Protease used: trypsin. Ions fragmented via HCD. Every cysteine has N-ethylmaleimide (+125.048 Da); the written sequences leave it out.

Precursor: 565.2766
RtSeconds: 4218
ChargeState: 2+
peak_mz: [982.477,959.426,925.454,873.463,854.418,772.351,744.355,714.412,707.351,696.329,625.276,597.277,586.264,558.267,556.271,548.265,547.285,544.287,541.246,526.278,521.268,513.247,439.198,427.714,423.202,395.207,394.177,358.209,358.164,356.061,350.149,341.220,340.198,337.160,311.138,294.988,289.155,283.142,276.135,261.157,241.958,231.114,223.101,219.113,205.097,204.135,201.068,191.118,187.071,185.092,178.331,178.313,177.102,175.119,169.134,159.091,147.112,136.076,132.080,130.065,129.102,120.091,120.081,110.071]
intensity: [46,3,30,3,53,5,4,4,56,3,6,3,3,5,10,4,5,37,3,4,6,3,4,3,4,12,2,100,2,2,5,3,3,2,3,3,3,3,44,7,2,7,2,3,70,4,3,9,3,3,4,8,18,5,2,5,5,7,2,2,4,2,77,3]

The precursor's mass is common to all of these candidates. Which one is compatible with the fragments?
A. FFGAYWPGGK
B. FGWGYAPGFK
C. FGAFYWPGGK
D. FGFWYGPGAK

Chosen: C (FGAFYWPGGK). Matched b and y ions per candidate: 10 for A, 4 for B, 15 for C and 4 for D.

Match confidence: secure, 99%
Annotation:
358.209 → y4
120.081 → immonium F
205.097 → b2
707.351 → y6
854.418 → y7
982.477 → y9
276.135 → b3
544.287 → y5
925.454 → y8
177.102 → a2
395.207 → a4
556.271 → prec-18^2+
191.118 → AF-28 internal
136.076 → immonium Y
261.157 → y3
772.351 → b6
350.149 → YW internal
558.267 → a5
147.112 → y1
159.091 → immonium W
423.202 → b4
439.198 → GAFY internal
129.102 → y1-18
204.135 → y2
744.355 → a6
219.113 → AF internal
340.198 → y4-18
586.264 → b5
311.138 → FY internal
427.714 → y7^2+
283.142 → FY-28 internal